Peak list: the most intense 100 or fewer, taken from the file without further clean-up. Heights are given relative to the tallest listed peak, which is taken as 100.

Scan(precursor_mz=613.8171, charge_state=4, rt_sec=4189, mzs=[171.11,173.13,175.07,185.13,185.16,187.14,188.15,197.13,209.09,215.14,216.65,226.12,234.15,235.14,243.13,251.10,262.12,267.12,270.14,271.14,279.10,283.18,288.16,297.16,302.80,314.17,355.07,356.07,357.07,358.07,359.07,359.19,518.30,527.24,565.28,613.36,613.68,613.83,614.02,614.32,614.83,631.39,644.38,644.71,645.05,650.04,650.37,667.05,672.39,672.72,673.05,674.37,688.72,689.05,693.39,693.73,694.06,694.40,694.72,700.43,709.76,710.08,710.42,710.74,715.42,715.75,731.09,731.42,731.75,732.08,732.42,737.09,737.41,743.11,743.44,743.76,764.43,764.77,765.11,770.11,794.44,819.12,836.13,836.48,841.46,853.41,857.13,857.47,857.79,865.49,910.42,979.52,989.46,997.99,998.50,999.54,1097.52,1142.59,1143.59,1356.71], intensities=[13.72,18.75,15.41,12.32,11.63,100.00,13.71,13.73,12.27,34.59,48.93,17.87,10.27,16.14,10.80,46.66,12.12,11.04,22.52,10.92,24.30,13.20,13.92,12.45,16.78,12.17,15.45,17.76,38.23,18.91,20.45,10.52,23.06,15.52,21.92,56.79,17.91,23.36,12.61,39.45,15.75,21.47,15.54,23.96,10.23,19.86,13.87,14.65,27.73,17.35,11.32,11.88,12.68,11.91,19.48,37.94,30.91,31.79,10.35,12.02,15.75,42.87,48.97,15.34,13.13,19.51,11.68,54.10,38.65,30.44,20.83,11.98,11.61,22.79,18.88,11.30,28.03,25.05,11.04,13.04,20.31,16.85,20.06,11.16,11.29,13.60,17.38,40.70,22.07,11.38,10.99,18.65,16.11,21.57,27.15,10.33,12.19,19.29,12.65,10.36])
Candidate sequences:
#1 SSLAVADSDHLTIYNAYLGWKK, very likely
Modified residues: none
Molecular formula: C112H170N28O34
Theoretical neutral mass: 2451.2434 Da
Error: -1.7 ppm
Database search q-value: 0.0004
Protein: ATP-dependent RNA helicase DHX29 (Dhx29, Q6PGC1)
Residues: 1125-1146
Species: Mus musculus
Neutral mass: 2451.239 Da
Peak assignments:
175.07 b2
270.14 b3-H2O
288.16 b3
359.19 b4
518.30 y4
631.39 y5
794.44 y6
865.49 y7
979.52 y8
989.46 y17-NH3++
997.99 y17++
998.50 y17++ iso1
1142.59 y9
1143.59 y9 iso1
1356.71 y11

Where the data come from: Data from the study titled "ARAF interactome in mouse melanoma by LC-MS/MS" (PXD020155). The sample originates from Mus musculus. Experimental condition: strain: NRAS-mutated mouse melanoma cells; material: cultured melanoma cells; medium: HAM F-12 with 10% fetal bovine serum; extract: anti-ARAF immunoprecipitation, on-bead tryptic digest. The proteins underwent trypsin digestion. Precursors were fragmented using HCD; instrument: Q Exactive HF-X.